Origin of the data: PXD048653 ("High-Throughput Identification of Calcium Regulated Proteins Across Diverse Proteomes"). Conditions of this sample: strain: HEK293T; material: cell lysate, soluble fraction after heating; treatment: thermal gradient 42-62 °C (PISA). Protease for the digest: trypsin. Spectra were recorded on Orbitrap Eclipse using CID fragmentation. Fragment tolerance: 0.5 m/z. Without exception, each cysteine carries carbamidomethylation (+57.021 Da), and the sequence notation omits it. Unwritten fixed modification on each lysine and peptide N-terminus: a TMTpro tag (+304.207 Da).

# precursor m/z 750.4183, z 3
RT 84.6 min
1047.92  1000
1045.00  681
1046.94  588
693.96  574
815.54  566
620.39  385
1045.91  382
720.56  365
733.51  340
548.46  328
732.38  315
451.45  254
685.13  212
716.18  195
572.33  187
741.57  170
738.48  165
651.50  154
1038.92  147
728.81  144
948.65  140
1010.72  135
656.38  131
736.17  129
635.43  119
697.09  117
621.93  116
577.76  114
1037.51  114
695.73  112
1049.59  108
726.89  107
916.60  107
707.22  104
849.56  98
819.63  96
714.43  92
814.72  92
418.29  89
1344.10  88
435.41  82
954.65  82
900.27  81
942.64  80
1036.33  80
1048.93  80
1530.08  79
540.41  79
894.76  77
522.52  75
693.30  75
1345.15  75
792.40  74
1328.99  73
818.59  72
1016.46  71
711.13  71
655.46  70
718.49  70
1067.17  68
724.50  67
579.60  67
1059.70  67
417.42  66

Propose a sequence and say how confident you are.
LSDGSAYRFEVPTAK
Certainty: confident

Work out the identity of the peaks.
451.45: y1+
522.52: y2+
720.56: y4+
819.63: y5+
948.65: y6+
548.46: y7++
815.54: y12++
916.60: y14++
620.39: b3+
577.76: b8++
651.50: b9++
716.18: b10++
1530.08: b11+
900.27: b14++
418.29: b1+ or y8+++

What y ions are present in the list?
y1, y2, y4, y5, y6, y7, y12 and y14.

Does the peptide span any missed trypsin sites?
Yes: after R8 (1 in all).

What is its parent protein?
COMM domain-containing protein 5 (COMMD5, Q9GZQ3), residues 182 to 196.